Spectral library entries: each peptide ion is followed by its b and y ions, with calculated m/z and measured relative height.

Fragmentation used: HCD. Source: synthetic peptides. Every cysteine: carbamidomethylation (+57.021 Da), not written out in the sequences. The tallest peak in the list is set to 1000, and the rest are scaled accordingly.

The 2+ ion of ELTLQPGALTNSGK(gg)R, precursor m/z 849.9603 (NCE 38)
175.1190(50) [y1];243.1339(110) [b2];344.1816(140) [b3]
457.2657(30) [b4];474.2783(30) [y3];557.8018(20) [y10(2+)]
561.3104(30) [y4];675.3533(50) [y5];776.4009(110) [y6]
889.4850(90) [y7];960.5221(40) [y8];1017.5436(90) [y9]
1114.5963(1000) [y10];1225.6423(70) [b12];1242.6549(100) [y11]
1355.7390(20) [y12]

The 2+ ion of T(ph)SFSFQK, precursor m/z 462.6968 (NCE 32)
147.1128(270) [y1];275.1714(200) [y2];328.6738(60) [y5(2+)]
372.1898(20) [y6(2+)];422.2398(260) [y3];509.2718(1000) [y4]
656.3402(420) [y5];743.3723(670) [y6]

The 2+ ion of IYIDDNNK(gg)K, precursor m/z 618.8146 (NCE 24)
147.1128(30) [y1];277.1547(670) [b2];389.2507(20) [y2]
390.2387(60) [b3];480.7409(290) [y7(2+)];503.2936(30) [y3]
505.2657(30) [b4];562.2725(390) [y8(2+)];617.3365(70) [y4]
620.2926(10) [b5];732.3635(150) [y5];847.3904(640) [y6]
848.3785(150) [b7];960.4745(1000) [y7];1090.5164(30) [b8]
1123.5378(160) [y8]

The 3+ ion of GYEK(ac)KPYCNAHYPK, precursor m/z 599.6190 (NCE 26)
147.1128(50) [y1];221.0921(340) [b2];244.1656(280) [y2]
272.6476(20) [y4(2+)];308.1661(10) [y5(2+)];350.1347(70) [b3]
407.2289(110) [y3];445.2029(20) [y7(2+)];544.2878(50) [y4]
575.2609(210) [y9(2+)];615.3250(30) [y5];627.2846(20) [b10(2+)]
639.3084(300) [y10(2+)];695.8141(110) [b11(2+)];724.3612(560) [y11(2+)]
729.3679(80) [y6];777.3457(110) [b12(2+)];788.8824(1000) [y12(2+)]
825.8721(30) [b13(2+)];889.3985(50) [y7];1149.5146(220) [y9]

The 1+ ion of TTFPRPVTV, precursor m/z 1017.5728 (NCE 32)
203.1026(30) [b2];219.1339(110) [y2];350.1711(50) [b3]
415.2551(630) [y4];603.3250(1000) [b5];668.4090(420) [y6]
799.4461(90) [b7];815.4774(110) [y7];900.4938(180) [b8]
916.5251(70) [y8]